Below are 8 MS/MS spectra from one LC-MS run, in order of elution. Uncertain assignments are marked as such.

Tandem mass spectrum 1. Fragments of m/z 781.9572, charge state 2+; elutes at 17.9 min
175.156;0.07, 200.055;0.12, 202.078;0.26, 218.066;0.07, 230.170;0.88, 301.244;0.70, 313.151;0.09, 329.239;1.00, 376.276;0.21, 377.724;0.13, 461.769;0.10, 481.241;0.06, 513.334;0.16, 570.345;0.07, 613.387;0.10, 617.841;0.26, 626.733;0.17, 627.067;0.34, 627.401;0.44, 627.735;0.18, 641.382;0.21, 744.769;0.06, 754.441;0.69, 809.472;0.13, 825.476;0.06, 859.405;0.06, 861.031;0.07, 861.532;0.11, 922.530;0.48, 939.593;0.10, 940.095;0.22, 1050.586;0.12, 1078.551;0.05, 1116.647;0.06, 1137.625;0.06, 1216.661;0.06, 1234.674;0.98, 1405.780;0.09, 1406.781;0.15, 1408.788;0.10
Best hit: [TMT6plex]-VPSGAPAPGSHK[TMT6plex]
P(correct): 99%
Share of listed intensity explained: 67%; Bond coverage: 8 of 11; Residues whose order the peaks leave open: S3-G4, P8-S10
What each peak is: tag ion (230.17), a1 (301.24), internal-PSGA (313.15), b1 (329.24), y1 (376.28), y7 2+ (461.77), internal-PSGAPA (481.24), b4 (570.35), a5 (613.39), y11 2+ (617.84), b5 (641.38), y5 (754.44), b7 (809.47), y6 (825.48), y7 (922.53), b10 (1050.59), y10 (1137.63), y11-H2O (1216.66), y11 (1234.67)

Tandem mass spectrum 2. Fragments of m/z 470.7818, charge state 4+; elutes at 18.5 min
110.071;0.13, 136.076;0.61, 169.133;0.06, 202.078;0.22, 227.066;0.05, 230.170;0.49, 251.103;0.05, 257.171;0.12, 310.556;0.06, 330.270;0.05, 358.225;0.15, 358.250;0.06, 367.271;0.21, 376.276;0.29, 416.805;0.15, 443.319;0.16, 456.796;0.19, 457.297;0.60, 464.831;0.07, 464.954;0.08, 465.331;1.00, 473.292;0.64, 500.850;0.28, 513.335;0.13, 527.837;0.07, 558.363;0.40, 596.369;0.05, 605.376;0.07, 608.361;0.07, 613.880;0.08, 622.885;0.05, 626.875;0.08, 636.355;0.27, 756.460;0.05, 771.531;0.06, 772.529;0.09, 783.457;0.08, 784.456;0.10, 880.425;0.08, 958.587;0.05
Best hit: K[TMT6plex]DYEDAPVK[TMT6plex]K[TMT6plex]
P(correct): 98%
Share of listed intensity explained: 63%; Bond coverage: 8 of 9; Residues whose order the peaks leave open: K1-D2
What each peak is: immonium Y (136.08), tag ion (230.17), y4 3+ (310.56), a1 (330.27), y2 2+ (367.27), y1 (376.28), y3 2+ (416.81), y4 2+ (465.33), b2 (473.29), y5 2+ (500.85), y6 2+ (558.36), a3 (608.36), y7-H2O 2+ (613.88), y7 2+ (622.89), b3 (636.36), b5 (880.43)

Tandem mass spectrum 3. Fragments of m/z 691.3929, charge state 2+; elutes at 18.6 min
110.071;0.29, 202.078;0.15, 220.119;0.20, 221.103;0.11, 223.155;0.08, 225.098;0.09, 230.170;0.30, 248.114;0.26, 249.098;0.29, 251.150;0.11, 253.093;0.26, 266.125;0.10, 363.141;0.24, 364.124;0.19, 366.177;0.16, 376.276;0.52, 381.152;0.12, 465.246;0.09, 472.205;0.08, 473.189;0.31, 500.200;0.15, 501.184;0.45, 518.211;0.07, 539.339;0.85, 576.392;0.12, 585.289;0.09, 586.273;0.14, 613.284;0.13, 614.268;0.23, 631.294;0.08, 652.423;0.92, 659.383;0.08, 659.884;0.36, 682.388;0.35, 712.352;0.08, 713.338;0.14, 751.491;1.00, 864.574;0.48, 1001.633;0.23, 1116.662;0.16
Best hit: QHDHLVIYK[TMT6plex]
P(correct): 99%
Share of listed intensity explained: 84%; Bond coverage: 7 of 8; Residues whose order the peaks leave open: Q1-H2
What each peak is: immonium H (110.07), internal-HL-CO (223.16), internal-HD-CO (225.10), tag ion (230.17), b2-H2O (248.11), b2-NH3 (249.10), internal-HL (251.15), internal-HD (253.09), b2 (266.13), b3-H2O (363.14), b3-NH3 (364.12), internal-DHL (366.18), y1 (376.28), b3 (381.15), internal-DHLV (465.25), b4-H2O (500.20), b4-NH3 (501.18), b4 (518.21), y2 (539.34), b5-H2O (613.28), b5-NH3 (614.27), b5 (631.29), y3 (652.42), p-H2O 2+ (682.39), b6-H2O (712.35), b6-NH3 (713.34), y4 (751.49), y5 (864.57), y6 (1001.63), y7 (1116.66)

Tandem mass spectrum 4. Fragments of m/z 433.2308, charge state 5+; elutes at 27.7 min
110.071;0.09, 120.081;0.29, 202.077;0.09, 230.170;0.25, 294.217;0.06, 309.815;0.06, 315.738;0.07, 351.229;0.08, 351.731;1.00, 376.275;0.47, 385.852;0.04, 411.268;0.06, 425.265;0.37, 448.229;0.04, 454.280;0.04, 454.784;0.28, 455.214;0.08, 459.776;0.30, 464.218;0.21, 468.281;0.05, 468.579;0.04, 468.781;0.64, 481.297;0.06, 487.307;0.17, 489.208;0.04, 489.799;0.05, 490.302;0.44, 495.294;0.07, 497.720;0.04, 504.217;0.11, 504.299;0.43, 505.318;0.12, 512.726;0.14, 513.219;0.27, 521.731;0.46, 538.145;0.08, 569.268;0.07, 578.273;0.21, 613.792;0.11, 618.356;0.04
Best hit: [TMT6plex]-K[TMT6plex]DFSAIDSAPEEK[TMT6plex] and a calcium ion in place of two protons (+37.947 Da), position not fixed by the fragments
P(correct): 90%
What each peak is: immonium F (120.08), tag ion (230.17), b1 2+ (294.22), b2 2+ (351.73), y1 (376.28), b3 2+ (425.27), y6-H2O 2+ (455.21), b4-H2O 2+ (459.78), y6 2+ (464.22), b4 2+ (468.78), y2-H2O (487.31), b5-H2O 2+ (495.29), b5 2+ (504.30), y2 (505.32), y7-H2O 2+ (512.73), y7-NH3 2+ (513.22), y7 2+ (521.73), y8-H2O 2+ (569.27), y8 2+ (578.27), y9 2+ (613.79), b7 2+ (618.36)

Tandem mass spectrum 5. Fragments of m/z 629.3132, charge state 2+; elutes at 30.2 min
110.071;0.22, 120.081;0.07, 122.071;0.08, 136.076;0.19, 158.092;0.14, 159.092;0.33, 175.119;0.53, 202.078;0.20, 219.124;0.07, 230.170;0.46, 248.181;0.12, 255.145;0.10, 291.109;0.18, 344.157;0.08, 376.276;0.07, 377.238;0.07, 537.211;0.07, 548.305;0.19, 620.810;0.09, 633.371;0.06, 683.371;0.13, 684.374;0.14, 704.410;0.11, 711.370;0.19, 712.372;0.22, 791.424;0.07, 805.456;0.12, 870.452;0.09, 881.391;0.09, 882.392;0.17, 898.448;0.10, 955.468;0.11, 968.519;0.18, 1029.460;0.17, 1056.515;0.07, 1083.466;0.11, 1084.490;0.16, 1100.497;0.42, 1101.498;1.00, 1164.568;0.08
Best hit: [TMT6plex]-FGNYWGER
P(correct): 98%
Share of listed intensity explained: 35%; Bond coverage: 4 of 7; Residues whose order the peaks leave open: G2-N3, W5-E7
What each peak is: immonium F (120.08), immonium Y (136.08), y1-NH3 (158.09), immonium W (159.09), y1 (175.12), tag ion (230.17), y3-NH3 (344.16), b1 (377.24), b3 (548.31), a4 (683.37), b4 (711.37), y7 (881.39)

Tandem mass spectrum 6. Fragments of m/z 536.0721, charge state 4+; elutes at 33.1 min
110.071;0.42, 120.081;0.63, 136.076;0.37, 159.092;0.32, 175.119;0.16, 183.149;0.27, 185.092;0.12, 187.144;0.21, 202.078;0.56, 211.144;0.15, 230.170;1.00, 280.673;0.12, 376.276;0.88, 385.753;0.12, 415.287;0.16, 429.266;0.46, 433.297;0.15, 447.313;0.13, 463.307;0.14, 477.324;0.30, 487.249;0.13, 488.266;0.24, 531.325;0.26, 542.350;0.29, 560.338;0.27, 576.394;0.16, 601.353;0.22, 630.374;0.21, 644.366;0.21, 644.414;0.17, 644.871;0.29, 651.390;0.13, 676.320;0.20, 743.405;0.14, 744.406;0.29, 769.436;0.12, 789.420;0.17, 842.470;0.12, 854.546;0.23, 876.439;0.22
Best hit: none found

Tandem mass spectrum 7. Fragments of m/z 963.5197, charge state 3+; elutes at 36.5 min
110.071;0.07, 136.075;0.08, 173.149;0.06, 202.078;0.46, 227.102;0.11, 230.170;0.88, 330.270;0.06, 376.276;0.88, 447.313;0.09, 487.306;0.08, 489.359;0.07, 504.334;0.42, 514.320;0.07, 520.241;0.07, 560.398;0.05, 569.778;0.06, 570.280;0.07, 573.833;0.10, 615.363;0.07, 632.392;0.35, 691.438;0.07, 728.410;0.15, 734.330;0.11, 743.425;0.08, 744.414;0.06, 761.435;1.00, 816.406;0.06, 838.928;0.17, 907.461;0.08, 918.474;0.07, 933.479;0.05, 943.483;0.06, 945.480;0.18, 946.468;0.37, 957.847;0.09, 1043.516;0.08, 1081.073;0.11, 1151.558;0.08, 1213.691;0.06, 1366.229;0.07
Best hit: [TMT6plex]-AVNVN[Deamidated]SK[TMT6plex]EEMDHAAELMIAK[TMT6plex]
P(correct): 85%
Share of listed intensity explained: 38%; Bond coverage: 8 of 19; Residues whose order the peaks leave open: A1-N3, V4-N5, S6-D11, A13-L16
What each peak is: immonium H (110.07), tag ion (230.17), y1 (376.28), y2 (447.31), b3 (514.32), y3 (560.40), y4 (691.44), b5 (728.41), b11 2+ (838.93), b12 2+ (907.46), p-NH3 3+ (957.85), y15 2+ (1081.07)

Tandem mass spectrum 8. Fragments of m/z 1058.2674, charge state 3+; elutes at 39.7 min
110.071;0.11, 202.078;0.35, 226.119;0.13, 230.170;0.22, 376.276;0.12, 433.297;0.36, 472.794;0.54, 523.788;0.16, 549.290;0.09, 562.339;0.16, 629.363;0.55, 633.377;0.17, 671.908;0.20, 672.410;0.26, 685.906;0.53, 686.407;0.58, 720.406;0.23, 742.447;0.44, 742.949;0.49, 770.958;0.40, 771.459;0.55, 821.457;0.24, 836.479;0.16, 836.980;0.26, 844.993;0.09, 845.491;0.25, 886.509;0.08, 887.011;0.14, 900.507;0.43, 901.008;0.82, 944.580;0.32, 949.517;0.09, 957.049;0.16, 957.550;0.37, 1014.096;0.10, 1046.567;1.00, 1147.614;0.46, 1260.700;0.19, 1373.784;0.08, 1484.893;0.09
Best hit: [TMT6plex]-LK[TMT6plex]EN[Deamidated]AQNIIGMQLITPQTSAEGK[TMT6plex]
P(correct): 95%
Share of listed intensity explained: 85%; Bond coverage: 17 of 22; Residues whose order the peaks leave open: L1-N4, A5-N7
What each peak is: internal-PQ (226.12), tag ion (230.17), y1 (376.28), y2 (433.30), b4 2+ (472.79), y8 2+ (523.79), y3 (562.34), b7 2+ (629.36), y4 (633.38), b8 2+ (685.91), b8 2+ 13C (686.41), y5 (720.41), b9 2+ (742.45), b9 2+ 13C (742.95), b10 2+ (770.96), b10 2+ 13C (771.46), y6 (821.46), b11 2+ (836.48), b11 2+ 13C (836.98), b12 2+ (900.51), b12 2+ 13C (901.01), b4 (944.58), y7 (949.52), b13 2+ (957.05), b13 2+ 13C (957.55), y8 (1046.57), y9 (1147.61), y10 (1260.70), y11 (1373.78)

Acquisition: The sample was taken from Chryseobacterium sp. P567. Cells lysed in 8 M urea/1% SDS with sonication, BCA quantified, reduced, alkylated, digested; peptides TMT-labelled, pooled, fractionated by high-pH C18 UPLC; fractions analysed on Orbitrap Exploris 480. Experimental condition: strain: WX1; material: cells; time: 24 h; medium: doxycycline degradation medium. The proteins underwent trypsin digestion. Fragmentation was carried out by HCD, with Orbitrap Exploris 480 as the instrument.